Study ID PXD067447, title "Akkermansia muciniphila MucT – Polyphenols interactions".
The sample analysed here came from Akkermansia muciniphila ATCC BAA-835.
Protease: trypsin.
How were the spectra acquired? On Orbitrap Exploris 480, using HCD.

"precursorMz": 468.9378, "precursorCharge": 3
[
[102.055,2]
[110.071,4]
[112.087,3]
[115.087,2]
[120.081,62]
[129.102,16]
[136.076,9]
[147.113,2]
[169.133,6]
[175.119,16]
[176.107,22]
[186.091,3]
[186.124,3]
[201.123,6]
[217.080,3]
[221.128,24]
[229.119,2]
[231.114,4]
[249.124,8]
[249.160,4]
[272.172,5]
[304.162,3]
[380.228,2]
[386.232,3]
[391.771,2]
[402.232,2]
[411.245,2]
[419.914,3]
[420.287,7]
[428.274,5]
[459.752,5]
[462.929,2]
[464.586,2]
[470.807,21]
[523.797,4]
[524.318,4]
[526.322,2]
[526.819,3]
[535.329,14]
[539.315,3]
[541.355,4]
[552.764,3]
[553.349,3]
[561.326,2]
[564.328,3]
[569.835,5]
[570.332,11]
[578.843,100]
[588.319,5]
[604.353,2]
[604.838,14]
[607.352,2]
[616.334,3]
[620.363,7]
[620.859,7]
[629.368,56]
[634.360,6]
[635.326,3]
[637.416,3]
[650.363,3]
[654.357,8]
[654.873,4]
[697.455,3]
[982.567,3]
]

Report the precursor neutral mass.
Multiplying (m/z − 1.00728) by 3 gives a neutral mass of 1403.792 Da.

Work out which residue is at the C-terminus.
That is arginine (R).

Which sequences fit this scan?
FTSETGKILPRR [firm]

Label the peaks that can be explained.
immonium E = 102.055, immonium R-NH3 = 112.087, immonium F = 120.081, y1 = 175.119, GK internal = 186.124, a2 = 221.128, b2-H2O = 231.114, b2 = 249.124, y10+++ = 386.232, y6++ = 391.771, y3-NH3 = 411.245, y11+++ = 419.914, y7++ = 420.287, y3 = 428.274, prec-H2O+++ = 462.929, y8++ = 470.807, y9-H2O++ = 526.322, y9-NH3++ = 526.819, y9++ = 535.329, y4 = 541.355, y10-H2O++ = 569.835, y10-NH3++ = 570.332, y10++ = 578.843, y11-H2O++ = 620.363, y11-NH3++ = 620.859, y11++ = 629.368, y5-NH3 = 637.416